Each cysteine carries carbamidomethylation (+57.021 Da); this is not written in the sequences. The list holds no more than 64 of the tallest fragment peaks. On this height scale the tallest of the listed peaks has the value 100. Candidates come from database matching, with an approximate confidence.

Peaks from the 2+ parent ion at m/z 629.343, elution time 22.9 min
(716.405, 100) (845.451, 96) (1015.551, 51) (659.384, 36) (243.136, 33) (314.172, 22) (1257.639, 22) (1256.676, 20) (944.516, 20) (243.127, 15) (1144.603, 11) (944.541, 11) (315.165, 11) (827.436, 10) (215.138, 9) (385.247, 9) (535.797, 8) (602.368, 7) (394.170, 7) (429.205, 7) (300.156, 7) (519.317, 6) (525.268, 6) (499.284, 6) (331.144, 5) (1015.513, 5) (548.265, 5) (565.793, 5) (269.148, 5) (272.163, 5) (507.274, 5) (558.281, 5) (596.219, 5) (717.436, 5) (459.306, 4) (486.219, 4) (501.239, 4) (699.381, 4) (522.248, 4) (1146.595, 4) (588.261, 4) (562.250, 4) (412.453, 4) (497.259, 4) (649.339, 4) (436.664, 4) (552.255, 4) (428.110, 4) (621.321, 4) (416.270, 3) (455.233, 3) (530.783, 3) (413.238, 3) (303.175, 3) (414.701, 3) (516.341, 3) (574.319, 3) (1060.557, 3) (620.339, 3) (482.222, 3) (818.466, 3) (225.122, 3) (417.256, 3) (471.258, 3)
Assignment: IEAVEGGSVIQR
Probability: 0.99
Modifications: none; Formula: C53H92N16O19; Calculated monoisotopic mass: 1256.6725 Da; From protein: Peptidoglycan-binding protein, hypothetical (BruAb1_0779, Q57DY7); Neutral mass: 1256.671 Da
Matched peaks: [(215.138, "a(2)"), (225.122, "b(2)-18"), (243.136, "b(2)"), (300.156, "internal EAV"), (303.175, "y(2)"), (314.172, "b(3)"), (385.247, "a(4)"), (413.238, "b(4)"), (416.270, "y(3)"), (499.284, "y(10)-18^2"), (602.368, "y(5)"), (620.339, "precursor-18^2"), (659.384, "y(6)"), (699.381, "y(7)-17"), (716.405, "y(7)"), (827.436, "y(8)-18"), (845.451, "y(8)"), (944.516, "y(9)"), (1015.551, "y(10)"), (1144.603, "y(11)")]

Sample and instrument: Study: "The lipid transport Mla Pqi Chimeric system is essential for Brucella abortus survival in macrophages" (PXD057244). The sample originates from Brucella abortus. Experimental condition: material: cell lysate; extract: Strep-tag affinity pull-down of MpcA (MagStrep XT beads). Digestion of the proteins employed trypsin. The instrument in this experiment was timsTOF Pro.